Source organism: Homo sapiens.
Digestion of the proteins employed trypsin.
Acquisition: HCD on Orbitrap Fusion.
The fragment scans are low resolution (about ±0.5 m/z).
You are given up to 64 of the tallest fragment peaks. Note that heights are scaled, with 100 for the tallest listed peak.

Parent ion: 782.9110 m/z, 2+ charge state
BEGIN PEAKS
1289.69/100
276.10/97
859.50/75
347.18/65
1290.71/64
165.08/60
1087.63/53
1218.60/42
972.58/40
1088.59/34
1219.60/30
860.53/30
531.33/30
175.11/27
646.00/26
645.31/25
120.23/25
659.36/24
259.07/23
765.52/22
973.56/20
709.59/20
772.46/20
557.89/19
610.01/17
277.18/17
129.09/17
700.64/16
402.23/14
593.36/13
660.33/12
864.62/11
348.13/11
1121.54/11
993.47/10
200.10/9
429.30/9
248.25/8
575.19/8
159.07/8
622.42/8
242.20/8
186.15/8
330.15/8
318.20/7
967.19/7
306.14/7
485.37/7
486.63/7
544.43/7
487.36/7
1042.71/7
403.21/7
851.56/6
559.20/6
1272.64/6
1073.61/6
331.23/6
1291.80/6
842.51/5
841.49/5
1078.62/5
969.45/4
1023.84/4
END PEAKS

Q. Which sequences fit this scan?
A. FQAMDISLKENLR
Confidence in the match: 0.99

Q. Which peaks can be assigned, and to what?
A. 175.11 [y1], 248.25 [a2], 259.07 [b2-NH3], 276.10 [b2], 330.15 [b3-NH3], 347.18 [b3], 402.23 [y3], 531.33 [y4], 544.43 [y9++], 575.19 [b5-H2O], 593.36 [b5], 610.01 [y10++], 645.31 [y11++], 659.36 [y5], 660.33 [y5 13C], 709.59 [y12++], 772.46 [y6], 841.49 [y7-H2O], 842.51 [y7-NH3], 859.50 [y7], 860.53 [y7 13C], 972.58 [y8], 973.56 [y8 13C], 1087.63 [y9], 1088.59 [y9 13C], 1218.60 [y10], 1219.60 [y10 13C], 1272.64 [y11-NH3], 1289.69 [y11], 1290.71 [y11 13C]

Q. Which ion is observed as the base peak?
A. It is y11 at m/z 1289.69: the last 11 residues (AMDISLKENLR), charge 1+.

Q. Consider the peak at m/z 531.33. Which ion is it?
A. The signal at m/z 531.33 corresponds to y4, namely the last 4 residues (ENLR), charge 1+.

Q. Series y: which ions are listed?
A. y1, y3, y4, y5, y6, y7, y8, y9, y10, y11 and y12.

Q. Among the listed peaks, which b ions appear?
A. b2, b3 and b5.